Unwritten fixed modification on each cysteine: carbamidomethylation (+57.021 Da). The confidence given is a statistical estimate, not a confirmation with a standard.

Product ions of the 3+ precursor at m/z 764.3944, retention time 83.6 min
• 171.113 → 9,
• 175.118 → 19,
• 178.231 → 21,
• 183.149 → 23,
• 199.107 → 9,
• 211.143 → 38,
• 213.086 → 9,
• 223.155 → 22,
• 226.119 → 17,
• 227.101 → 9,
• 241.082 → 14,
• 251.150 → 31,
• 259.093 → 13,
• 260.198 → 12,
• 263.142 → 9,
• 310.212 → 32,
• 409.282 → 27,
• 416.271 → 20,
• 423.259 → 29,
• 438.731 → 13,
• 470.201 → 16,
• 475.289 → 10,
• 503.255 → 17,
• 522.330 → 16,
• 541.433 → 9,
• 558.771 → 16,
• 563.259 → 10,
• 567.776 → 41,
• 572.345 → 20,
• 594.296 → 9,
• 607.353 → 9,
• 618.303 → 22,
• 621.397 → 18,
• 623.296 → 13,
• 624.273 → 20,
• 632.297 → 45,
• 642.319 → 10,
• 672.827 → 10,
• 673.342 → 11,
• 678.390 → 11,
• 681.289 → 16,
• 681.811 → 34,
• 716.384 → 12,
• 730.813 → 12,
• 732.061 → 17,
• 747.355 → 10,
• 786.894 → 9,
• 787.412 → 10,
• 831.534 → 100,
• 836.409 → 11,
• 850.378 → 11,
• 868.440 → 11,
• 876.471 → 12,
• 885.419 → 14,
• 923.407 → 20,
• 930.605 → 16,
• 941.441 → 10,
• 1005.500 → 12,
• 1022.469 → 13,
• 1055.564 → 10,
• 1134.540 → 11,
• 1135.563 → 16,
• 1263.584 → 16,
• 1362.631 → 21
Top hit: HLEKVAS[+79.9663]EEEEVPLVVYLK - very high
Modifications: phosphorylation on S7
Formula: C101H164N23O35P
Calculated monoisotopic mass: 2290.1498 Da
Mass error: +5.1 ppm
Share of listed intensity explained: 63%
Bonds covered: 9 of 18
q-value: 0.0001
From protein: Synaptopodin (Synpo, Q8CC35)
Labelled peaks: 171.113 -> int(VA), 183.149 -> int(PL-CO), 211.143 -> int(PL), 223.155 -> a2, 241.082 -> int(EE-H2O), 251.150 -> b2, 259.093 -> int(EE), 260.198 -> y2, 310.212 -> int(VPL), 409.282 -> int(VPLV), 416.271 -> y7++, 423.259 -> y3, 438.731 -> b8-H3PO4++, 475.289 -> int(LVVY), 503.255 -> b9-H3PO4++, 522.330 -> y4, 567.776 -> b10-H3PO4++, 572.345 -> int(PLVVY), 607.353 -> b5, 621.397 -> y5, 632.297 -> b11-H3PO4++, 678.390 -> b6, 681.289 -> b11++, 730.813 -> b12++, 786.894 -> b14-H3PO4++, 831.534 -> y7, 876.471 -> b8-H3PO4, 885.419 -> b15++, 930.605 -> y8, 1005.500 -> b9-H3PO4, 1134.540 -> b10-H3PO4, 1263.584 -> b11-H3PO4, 1362.631 -> b12-H3PO4

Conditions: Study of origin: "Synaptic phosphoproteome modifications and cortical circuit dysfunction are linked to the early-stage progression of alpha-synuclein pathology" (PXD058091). Organism: Mus musculus. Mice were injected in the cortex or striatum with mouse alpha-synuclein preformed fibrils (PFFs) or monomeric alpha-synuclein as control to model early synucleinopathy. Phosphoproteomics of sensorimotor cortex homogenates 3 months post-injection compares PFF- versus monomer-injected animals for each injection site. Sample details: strain: C57; material: sensorimotor cortex homogenate; treatment: monomeric alpha-synuclein (control); time: 3 months post-injection; extract: phosphopeptide enrichment (PolyMAC). Proteins were proteolysed with trypsin. Run on Orbitrap Fusion Lumos, fragmented with HCD.